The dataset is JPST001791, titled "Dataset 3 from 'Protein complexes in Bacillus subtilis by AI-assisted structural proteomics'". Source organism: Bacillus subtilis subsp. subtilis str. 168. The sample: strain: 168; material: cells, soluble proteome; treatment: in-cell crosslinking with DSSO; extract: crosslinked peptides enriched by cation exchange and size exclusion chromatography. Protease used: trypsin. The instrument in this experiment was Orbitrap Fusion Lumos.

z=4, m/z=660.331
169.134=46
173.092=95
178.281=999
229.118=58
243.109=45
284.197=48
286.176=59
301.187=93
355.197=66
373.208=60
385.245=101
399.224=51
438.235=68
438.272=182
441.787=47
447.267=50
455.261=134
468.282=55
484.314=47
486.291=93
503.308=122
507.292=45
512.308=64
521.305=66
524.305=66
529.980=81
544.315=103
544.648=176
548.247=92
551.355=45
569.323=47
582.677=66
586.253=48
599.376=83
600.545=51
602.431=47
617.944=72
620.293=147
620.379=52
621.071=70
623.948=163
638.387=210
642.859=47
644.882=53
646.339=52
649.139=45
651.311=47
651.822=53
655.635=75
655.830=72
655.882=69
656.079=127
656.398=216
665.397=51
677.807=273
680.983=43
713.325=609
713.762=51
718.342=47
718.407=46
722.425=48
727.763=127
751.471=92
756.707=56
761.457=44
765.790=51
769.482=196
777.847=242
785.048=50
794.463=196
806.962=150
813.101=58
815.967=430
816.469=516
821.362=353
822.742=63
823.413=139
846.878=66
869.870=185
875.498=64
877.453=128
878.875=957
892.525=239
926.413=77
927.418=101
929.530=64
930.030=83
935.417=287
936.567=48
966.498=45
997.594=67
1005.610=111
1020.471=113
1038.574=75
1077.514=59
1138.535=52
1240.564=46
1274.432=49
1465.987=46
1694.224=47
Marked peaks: 877.453 -> y7 | 1138.535 -> y9 +M[+15.9949]N | 620.293 -> y10 2+ +T | 677.807 -> y11 2+ +D | 713.325 -> y12 2+ +A | 777.847 -> y13 2+ +E | 821.362 -> y14 2+ +S | 878.875 -> y15 2+ +D | 586.253 -> y15 3+ | 935.417 -> y16 2+ +L | 623.948 -> y16 3+ | 1020.471 -> y18 2+ +GL | 718.342 -> y19 3+ +L | 785.048 -> y21 3+ +SL | 822.742 -> y22 3+ +I | 173.092 -> b2 +TA | 286.176 -> b3 +I | 373.208 -> b4 +S | 486.291 -> b5 +L | 599.376 -> b6 +L | 656.398 -> b7 +G | 769.482 -> b8 +L | 997.594 -> b10 +LD | 846.878 -> y15-CH4SO 2+ | 869.870 -> y15-H2O 2+ | 926.413 -> y16-H2O 2+ | 355.197 -> b4-H2O | 468.282 -> b5-H2O | 638.387 -> b7-H2O | 751.471 -> b8-H2O | 655.830 -> p-H2O 4+ | 656.079 -> p-NH3 4+ | 229.118 -> internal LD | 284.197 -> internal LLG | 385.245 -> internal AISL | 399.224 -> internal GLLD
Plausible peptides:
1. TAISLLGLLDSEADTM[+15.9949]NPEANYRK (0.99)
Elemental formula: C112H184N30O41S | Explained intensity: 46% | Observed mass: 2637.295 Da | Stretches of unproven order: T1-A2, M16-N17, P18-K24